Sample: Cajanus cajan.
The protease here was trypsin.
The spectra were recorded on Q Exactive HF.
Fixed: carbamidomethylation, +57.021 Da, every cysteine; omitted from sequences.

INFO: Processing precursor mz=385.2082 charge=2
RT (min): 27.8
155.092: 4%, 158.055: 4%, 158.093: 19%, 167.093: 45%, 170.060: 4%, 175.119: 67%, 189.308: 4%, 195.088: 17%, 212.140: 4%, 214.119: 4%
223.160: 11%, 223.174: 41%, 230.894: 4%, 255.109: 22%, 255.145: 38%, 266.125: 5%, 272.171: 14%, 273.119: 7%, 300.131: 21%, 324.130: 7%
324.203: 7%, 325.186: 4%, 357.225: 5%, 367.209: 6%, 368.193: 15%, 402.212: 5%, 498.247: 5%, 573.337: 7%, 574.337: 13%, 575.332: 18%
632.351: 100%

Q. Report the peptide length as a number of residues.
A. 7 amino acid residues.

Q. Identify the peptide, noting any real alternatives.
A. HGGVFPR
ID confidence: secure

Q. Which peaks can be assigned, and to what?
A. 158.093 y1-NH3, 167.093 a2, 175.119 y1, 195.088 b2, 214.119 int(GGV), 255.145 y2-NH3, 272.171 y2, 402.212 y3-NH3, 498.247 b5, 575.332 y5, 632.351 y6